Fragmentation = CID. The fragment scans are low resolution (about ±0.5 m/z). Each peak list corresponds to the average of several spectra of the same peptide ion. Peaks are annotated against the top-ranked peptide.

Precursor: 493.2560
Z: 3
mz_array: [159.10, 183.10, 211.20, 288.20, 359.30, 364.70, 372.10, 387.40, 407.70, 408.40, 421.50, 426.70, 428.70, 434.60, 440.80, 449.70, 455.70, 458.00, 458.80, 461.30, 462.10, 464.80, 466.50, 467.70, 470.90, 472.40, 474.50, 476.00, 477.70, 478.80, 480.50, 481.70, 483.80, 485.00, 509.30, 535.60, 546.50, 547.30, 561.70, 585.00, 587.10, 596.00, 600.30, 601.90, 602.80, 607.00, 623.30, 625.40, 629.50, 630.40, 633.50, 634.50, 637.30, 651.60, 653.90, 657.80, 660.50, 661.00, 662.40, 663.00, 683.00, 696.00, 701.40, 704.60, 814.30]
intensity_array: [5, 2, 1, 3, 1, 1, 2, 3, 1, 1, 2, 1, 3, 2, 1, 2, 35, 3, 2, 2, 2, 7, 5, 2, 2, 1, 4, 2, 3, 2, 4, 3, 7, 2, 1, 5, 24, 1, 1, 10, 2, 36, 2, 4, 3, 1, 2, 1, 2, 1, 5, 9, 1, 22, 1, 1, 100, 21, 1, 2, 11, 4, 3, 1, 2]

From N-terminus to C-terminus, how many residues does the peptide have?
It has 13 residues.

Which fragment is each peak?
b2 = 159.10 | b3 = 288.20 | y7²⁺ = 421.50 | y8-H2O²⁺ = 455.70 | y8²⁺ = 464.80 | y9²⁺ = 546.50 | y10²⁺ = 596.00 | y11-H2O²⁺ = 651.60 | y11²⁺ = 660.50 | y12²⁺ = 696.00

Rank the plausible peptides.
1. SAEVYSHLETLTK (very high)

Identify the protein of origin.
DNA repair protein rad50 (rad50, Q9UTJ8), residues 704 to 716.

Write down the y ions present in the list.
y7, y8, y9, y10, y11 and y12.